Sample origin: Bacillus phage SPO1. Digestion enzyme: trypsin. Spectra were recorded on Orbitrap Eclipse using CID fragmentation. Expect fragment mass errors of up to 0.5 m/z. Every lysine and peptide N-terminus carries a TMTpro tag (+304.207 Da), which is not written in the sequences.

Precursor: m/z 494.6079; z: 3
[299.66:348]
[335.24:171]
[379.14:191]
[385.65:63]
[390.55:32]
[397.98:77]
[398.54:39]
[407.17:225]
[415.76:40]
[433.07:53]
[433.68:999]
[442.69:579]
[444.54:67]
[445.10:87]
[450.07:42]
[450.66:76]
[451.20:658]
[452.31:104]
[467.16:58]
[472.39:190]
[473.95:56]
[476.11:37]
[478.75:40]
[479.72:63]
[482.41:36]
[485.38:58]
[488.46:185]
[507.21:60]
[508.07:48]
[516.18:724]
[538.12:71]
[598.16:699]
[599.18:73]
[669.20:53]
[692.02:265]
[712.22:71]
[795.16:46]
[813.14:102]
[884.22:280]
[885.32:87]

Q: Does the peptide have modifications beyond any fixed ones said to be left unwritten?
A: None.

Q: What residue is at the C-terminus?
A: Lysine (K).

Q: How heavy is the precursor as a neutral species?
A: 1480.802 Da, obtained as 3 × (m/z − 1.00728).

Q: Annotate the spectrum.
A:
  299.66 y2^2
  335.24 y3^2
  385.65 y4^2
  407.17 b4^2
  433.68 b5-H2O^2
  442.69 b5^2
  451.20 y1
  452.31 y1 M+1
  467.16 y5^2
  488.46 parent-H2O^3
  516.18 b6^2
  598.16 y2
  599.18 y2 M+1
  669.20 y3
  712.22 b3
  813.14 b4
  884.22 b5
  885.32 b5 M+1

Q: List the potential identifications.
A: DEYTAFK [99%]

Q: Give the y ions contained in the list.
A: y1, y2, y3, y4 and y5.

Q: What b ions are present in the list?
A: b3, b4, b5 and b6.

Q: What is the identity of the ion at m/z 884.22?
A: That's b5 at m/z 884.22, in other words the first 5 residues (DEYTA), charge 1+.

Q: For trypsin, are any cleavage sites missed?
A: Count: 0.